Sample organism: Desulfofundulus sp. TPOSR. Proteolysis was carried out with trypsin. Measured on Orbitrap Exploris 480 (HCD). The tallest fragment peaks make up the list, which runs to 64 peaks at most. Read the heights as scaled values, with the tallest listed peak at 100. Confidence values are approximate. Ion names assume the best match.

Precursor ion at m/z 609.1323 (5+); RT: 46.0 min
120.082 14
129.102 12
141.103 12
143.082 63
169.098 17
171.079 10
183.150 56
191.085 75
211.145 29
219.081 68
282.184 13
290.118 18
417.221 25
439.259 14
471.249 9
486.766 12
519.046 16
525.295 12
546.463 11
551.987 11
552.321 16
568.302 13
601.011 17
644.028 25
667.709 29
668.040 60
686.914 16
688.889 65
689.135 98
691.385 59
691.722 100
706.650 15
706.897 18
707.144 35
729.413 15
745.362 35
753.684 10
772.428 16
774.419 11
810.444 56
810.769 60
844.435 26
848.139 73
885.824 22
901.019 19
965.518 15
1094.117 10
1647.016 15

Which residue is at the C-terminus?
Arginine [R].

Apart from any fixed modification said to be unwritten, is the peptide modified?
No, there is none to report.

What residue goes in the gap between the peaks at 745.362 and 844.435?
The separation is 99.073, consistent with valine (V) at residue mass 99.068.

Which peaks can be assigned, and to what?
* 120.08 = Imm-F
* 141.10 = int AP-CO
* 143.08 = int AA
* 169.10 = int AP
* 183.15 = int PI-CO
* 191.09 = a2
* 211.15 = int PI
* 219.08 = b2
* 282.18 = int API
* 290.12 = b3
* 417.22 = y3
* 439.26 = int PIID
* 471.25 = int IIDE
* 486.77 = y8²⁺
* 551.99 = y15³⁺
* 552.32 = y15³⁺ isotope
* 568.30 = int PIIDE
* 601.01 = y16³⁺
* 644.03 = y17³⁺
* 667.71 = y18³⁺
* 668.04 = y18³⁺ isotope
* 691.39 = y19³⁺
* 691.72 = y19³⁺ isotope
* 745.36 = y6
* 810.44 = y22³⁺
* 844.44 = y7
* 848.14 = y23³⁺
* 885.82 = y24³⁺
* 901.02 = y16²⁺
* 965.52 = y17²⁺

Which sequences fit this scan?
SMAPIIDELAAEFAGRVKVAKVNVDQNR [0.99]